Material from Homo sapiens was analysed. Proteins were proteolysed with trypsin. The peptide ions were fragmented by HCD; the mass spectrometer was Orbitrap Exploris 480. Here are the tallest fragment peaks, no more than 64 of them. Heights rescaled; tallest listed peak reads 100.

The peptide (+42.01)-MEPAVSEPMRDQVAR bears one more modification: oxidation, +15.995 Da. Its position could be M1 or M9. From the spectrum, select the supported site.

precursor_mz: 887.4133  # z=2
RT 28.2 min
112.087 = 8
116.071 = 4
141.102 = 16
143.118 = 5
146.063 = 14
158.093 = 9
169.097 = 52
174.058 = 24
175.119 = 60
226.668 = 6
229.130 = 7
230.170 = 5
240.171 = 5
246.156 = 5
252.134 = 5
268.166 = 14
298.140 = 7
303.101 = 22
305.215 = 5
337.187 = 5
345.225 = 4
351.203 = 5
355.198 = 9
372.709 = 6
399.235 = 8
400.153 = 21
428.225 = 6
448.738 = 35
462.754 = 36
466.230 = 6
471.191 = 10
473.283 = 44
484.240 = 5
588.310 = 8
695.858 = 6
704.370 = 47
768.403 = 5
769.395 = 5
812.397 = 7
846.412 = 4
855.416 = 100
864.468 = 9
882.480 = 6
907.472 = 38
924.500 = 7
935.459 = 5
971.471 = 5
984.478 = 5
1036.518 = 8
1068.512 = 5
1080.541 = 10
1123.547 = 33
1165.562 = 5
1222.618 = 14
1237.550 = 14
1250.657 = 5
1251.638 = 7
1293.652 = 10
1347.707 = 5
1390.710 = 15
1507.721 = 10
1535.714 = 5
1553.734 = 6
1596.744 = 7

It sits on M9: (+42.01)-MEPAVSEPM(+15.99)RDQVAR. b(1) at 174.058, b(2) at 303.101 and b(3) at 400.153 will fit M9 but will not fit M1.

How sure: 0.99
Assigned peaks:
- 855.416: precursor-CH4SO 2+
- 175.119: y(1)
- 473.283: y(4)
- 174.058: b(1)
- 303.101: b(2)
- 400.153: b(3)
- 1237.550: b(11)-CH4SO
- 268.166: int. PAV
- 146.063: a(1)
- 471.191: b(4)
- 355.198: int. PAVS
- 158.093: y(1)-NH3
- 112.087: Imm-R-NH3
- 588.310: y(5)
- 924.500: y(8)-CH4SO
- 229.130: y(2)-NH3
- 298.140: int. EPA
- 1535.714: b(14)-CH4SO
- 484.240: int. PAVSE
- 971.471: y(8)-NH3
- 246.156: y(2)
- 345.225: y(3)